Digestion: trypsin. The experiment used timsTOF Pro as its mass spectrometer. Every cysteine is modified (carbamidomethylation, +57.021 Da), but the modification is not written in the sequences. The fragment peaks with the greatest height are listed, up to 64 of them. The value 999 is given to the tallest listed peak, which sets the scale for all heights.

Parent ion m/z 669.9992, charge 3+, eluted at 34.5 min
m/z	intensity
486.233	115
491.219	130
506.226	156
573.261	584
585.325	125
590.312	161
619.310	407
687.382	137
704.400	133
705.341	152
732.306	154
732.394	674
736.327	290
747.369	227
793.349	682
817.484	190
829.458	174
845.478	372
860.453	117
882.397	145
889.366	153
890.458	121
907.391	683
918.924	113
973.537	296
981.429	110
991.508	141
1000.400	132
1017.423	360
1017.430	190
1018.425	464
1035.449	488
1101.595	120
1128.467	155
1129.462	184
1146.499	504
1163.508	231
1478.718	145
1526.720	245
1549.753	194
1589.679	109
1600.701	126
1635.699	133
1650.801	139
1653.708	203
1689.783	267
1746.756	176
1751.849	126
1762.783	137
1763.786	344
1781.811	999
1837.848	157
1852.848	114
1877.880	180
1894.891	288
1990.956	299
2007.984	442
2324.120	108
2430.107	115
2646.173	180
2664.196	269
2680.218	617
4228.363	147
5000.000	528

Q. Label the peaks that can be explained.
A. 486.233 = y4, 506.226 = internal-KDDF, 573.261 = y5, 585.325 = b5, 704.400 = a6, 732.394 = b6, 736.327 = y6, 793.349 = y7, 817.484 = a7, 845.478 = b7, 882.397 = y15-18^2, 907.391 = y8, 973.537 = b8, 1017.430 = y9-18, 1018.425 = y9-17, 1035.449 = y9, 1101.595 = b9, 1163.508 = y10, 1635.699 = y14-18, 1653.708 = y14, 1763.786 = y15-18, 1781.811 = y15, 1877.880 = y16-17, 1894.891 = y16, 2007.984 = p

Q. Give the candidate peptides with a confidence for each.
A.
  IIKDDFLQQNGYSSHDK	0.99

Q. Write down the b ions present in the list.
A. b5, b6, b7, b8 and b9.

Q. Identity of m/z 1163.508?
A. Assignment for m/z 1163.508: y10, i.e. the last 10 residues (QQNGYSSHDK), charge 1+.